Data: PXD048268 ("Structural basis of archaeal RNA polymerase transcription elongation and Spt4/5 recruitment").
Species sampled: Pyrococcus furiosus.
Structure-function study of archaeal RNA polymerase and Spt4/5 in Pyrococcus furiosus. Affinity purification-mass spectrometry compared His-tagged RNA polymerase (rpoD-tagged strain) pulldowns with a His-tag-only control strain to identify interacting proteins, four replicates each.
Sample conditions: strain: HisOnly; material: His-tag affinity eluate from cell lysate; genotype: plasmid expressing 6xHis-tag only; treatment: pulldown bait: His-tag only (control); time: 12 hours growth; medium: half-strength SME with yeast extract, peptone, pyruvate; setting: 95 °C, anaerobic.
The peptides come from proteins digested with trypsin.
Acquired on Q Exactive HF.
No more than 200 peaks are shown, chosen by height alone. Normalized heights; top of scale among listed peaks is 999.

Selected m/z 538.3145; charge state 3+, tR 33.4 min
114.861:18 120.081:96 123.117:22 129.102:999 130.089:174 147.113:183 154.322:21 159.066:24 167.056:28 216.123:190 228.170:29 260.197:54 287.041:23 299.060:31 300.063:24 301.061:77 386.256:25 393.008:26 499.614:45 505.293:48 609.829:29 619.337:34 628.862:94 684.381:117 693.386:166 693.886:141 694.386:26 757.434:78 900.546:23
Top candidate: VKEENLELRELLK, 99%
Modified residues: none
Molecular formula: C71H125N19O23
Matched intensity: 70%
Cleavages seen: 7 of 12
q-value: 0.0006
Protein: Toprim domain-containing protein (PF1867, Q8TZW0)
Residues: 172-184
Observed mass: 1611.922 Da
Order taken from the database: E4-L6, L8-L11
Fragment ions: 129.102 -> y1-H2O, 147.113 -> y1, 228.170 -> b2, 260.197 -> y2, 386.256 -> y6++, 505.293 -> y12+++, 628.862 -> y10++, 684.381 -> y11-H2O++, 693.386 -> y11++, 693.886 -> y11++ isotope, 694.386 -> y11++ 2nd isotope, 757.434 -> y12++, 900.546 -> y7